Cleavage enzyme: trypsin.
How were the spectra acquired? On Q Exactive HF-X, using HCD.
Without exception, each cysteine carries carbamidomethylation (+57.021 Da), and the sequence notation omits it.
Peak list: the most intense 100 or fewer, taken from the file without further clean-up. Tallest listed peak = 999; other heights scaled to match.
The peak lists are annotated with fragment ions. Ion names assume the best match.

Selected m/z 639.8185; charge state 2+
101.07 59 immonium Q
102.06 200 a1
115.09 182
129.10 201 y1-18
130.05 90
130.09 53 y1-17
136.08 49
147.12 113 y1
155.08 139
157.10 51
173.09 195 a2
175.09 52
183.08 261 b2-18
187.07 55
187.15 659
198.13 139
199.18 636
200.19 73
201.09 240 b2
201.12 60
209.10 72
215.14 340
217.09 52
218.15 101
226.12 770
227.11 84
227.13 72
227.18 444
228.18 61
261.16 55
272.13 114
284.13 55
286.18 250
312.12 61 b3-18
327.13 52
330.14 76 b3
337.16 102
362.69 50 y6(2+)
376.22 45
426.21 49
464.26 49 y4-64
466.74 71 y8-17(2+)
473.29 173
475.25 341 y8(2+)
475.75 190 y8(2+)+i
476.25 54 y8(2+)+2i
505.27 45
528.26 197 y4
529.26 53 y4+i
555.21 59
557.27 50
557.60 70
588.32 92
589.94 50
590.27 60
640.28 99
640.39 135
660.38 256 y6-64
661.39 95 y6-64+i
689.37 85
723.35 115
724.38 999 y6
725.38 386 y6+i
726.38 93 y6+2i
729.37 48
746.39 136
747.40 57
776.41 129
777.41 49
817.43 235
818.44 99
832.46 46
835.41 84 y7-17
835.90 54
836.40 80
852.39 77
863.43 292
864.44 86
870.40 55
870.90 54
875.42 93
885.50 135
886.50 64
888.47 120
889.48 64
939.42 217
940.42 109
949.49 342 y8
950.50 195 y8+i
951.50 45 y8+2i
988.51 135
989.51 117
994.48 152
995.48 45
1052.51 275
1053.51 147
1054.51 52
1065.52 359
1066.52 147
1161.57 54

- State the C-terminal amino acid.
  It is lysine (K).

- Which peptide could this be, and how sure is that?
  EAEPQPVSM(ox)FK [strong]

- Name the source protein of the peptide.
  ABC transporter substrate-binding protein (CNY62_11230, A0A1D2KW31, Brochothrix thermosphacta), residues 505 to 515 (shared; other genes: 1).

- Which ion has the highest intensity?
  mz=724.38; ion=y6; description=the last 6 residues (PVSMFK), charge 1+

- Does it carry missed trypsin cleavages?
  None.